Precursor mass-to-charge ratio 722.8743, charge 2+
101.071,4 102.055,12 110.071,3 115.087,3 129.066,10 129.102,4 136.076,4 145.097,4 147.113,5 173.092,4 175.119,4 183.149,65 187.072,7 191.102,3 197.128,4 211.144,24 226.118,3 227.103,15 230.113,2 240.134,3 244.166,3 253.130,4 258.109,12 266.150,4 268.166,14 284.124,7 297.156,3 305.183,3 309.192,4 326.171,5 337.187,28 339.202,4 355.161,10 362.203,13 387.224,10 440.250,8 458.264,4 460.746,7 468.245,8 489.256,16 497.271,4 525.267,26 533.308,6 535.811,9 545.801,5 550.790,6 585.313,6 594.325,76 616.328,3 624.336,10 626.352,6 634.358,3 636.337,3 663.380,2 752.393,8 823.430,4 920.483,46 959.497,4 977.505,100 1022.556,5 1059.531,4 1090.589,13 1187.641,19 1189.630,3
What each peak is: 101.071 [a2], 102.055 [immonium E], 129.066 [b2], 129.102 [y1-18], 136.076 [immonium Y], 147.113 [y1], 183.149 [PI-28 internal], 187.072 [GE internal], 211.144 [PI internal], 226.118 [GPA internal], 227.103 [EP internal], 230.113 [a3], 258.109 [b3], 268.166 [PIG internal], 284.124 [GEP internal], 297.156 [PAQ internal], 305.183 [y3], 339.202 [IGPA internal], 355.161 [b4], 362.203 [y4], 440.250 [a5], 460.746 [y9^2], 468.245 [b5], 489.256 [y10^2], 497.271 [a6], 525.267 [b6], 545.801 [y11^2], 585.313 [y12-18^2], 594.325 [y12^2], 624.336 [y6], 752.393 [y7], 823.430 [y8], 920.483 [b10], 959.497 [y10-18], 977.505 [y10], 1090.589 [y11], 1187.641 [y12]
Proposed sequence: AGEPIGPAQVYGGTK
Estimated confidence: almost certain, 99%
Chemical formula: C64H101N17O21
Calculated monoisotopic mass: 1443.7358 Da
Error: -1.2 ppm
Cleavages seen: 12 of 14
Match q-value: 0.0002
Protein match: serine-type D-Ala-D-Ala carboxypeptidase (EHO51_06695, A0A3G8M477)
Residues: 286-300
Measured neutral mass: 1443.734 Da
Order taken from the database: A1-G2, G13-T14

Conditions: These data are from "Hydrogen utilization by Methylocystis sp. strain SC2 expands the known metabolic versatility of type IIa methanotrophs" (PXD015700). The analysed material came from Methylocystis hydrogenophila. Protease for the digest: trypsin. Data acquired on Q Exactive.